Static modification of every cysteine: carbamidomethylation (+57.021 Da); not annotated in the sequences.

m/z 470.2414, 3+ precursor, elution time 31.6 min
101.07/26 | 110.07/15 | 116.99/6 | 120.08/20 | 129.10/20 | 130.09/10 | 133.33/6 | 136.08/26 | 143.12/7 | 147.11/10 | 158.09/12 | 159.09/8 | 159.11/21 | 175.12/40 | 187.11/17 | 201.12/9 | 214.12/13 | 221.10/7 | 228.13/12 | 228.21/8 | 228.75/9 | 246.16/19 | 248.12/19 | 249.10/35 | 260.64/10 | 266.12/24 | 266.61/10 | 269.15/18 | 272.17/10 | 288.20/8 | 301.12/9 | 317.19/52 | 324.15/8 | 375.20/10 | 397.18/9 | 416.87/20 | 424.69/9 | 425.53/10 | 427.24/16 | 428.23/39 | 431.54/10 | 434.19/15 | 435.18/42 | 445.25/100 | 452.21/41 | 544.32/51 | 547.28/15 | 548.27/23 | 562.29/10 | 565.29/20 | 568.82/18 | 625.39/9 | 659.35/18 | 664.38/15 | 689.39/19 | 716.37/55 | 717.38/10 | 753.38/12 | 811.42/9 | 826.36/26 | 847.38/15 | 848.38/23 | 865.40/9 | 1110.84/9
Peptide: QHWLQGDVQAAR
Confidence in the match: 99%
Formula: C61H93N21O18
Calculated mass: 1407.7007 Da
Mass error: +1.2 ppm
Intensity explained: 61%
Cleavages seen: 10 of 11
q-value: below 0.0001
Measured neutral mass: 1407.702 Da
Order not shown by the fragments: Q1-H2
Fragment annotation: y1 (175.12), y2 (246.16), y3 (317.19), y4 (445.25), y5 (544.32), y6 (659.35), y7 (716.37), b2 (266.12), b3 (452.21), b4 (565.29), b7 (865.40), y1-NH3 (158.09), y4-H2O (427.24), y4-NH3 (428.23), b2-H2O (248.12), b2-NH3 (249.10), b3-H2O (434.19), b3-NH3 (435.18), b4-H2O (547.28), b4-NH3 (548.27), b7-H2O (847.38), b7-NH3++ (424.69), a1 (101.07), internal VQ (228.13), internal HW (324.15), Imm-H (110.07), Imm-W (159.09)

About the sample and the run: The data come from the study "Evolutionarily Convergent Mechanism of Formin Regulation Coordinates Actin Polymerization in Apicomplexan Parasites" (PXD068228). The sample was taken from Toxoplasma gondii ME49. Recorded for this sample: strain: ME49; extract: in-gel tryptic digest. Proteolysis was carried out with trypsin. The instrument was Orbitrap Eclipse.